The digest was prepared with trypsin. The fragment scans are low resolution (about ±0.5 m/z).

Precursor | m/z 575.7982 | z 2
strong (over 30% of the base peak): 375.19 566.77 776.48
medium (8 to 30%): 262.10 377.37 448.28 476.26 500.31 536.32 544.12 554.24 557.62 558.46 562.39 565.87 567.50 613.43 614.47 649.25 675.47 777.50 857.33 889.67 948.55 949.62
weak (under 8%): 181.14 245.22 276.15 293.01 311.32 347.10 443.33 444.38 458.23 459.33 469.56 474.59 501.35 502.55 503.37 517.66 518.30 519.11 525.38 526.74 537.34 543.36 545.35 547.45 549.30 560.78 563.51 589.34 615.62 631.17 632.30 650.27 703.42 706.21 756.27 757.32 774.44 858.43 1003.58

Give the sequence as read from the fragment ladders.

Charge 2+ and m/z 575.7982 put the neutral mass of the precursor at 1149.582 Da.

From a start of water plus a proton (19.018), the y ions read from the C-terminal end:
y2 276.15: +257.13 = possibly A + W, or E + K/Q, or R + T
y3 377.37: +101.22 = T
y4 448.28: +70.91 = A
y5 562.39: +114.11 = N
y6 675.47: +113.08 = L/I
y7 776.48: +101.01 = T
y8 889.67: +113.19 = L/I
y9 1003.58: +113.91 = N
Delta mass, final y ion to intact peptide (MH+): 147.01 = a gap consistent with F, or M(+15.99)

The b series goes from the N-terminus, and its starting value is a proton (1.007):
b2 262.10: +261.09 = possibly F + N, or M(+15.99) + N
b3 375.19: +113.09 = L/I
b4 476.26: +101.07 = T
b5 589.34: +113.08 = L/I
b6 703.42: +114.08 = N
b7 774.44: +71.02 = A
From the end of the b ladder to the whole peptide (MH+, less water): 358.14 = a gap (residues unknown)

Together the steps give [gap 147.01]NLTLNAT[gap 257.13], with each open stretch written as its mass. Leu and Ile weigh the same, so both are written L.

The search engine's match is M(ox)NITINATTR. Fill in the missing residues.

Gap 147.01 -> M(ox) (147.035)
Gap 257.13 -> TR (257.149)
Its calculated mass is 1149.581 Da, and the precursor gives 1149.582.

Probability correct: 0.99
Assigned peaks: 776.48: y7+ | 375.19: b3+ | 566.77: parent-H2O++ | 562.39: y5+ | 675.47: y6+ | 889.67: y8+ | 262.10: b2+ | 777.50: y7+ isotope | 448.28: y4+ | 377.37: y3+ | 948.55: a9+ | 476.26: b4+ | 458.23: b4-H2O+ | 563.51: y5+ isotope | 757.32: b7-NH3+ | 774.44: b7+ | 703.42: b6+ | 245.22: b2-NH3+ | 589.34: b5+ | 1003.58: y9+ | 276.15: y2+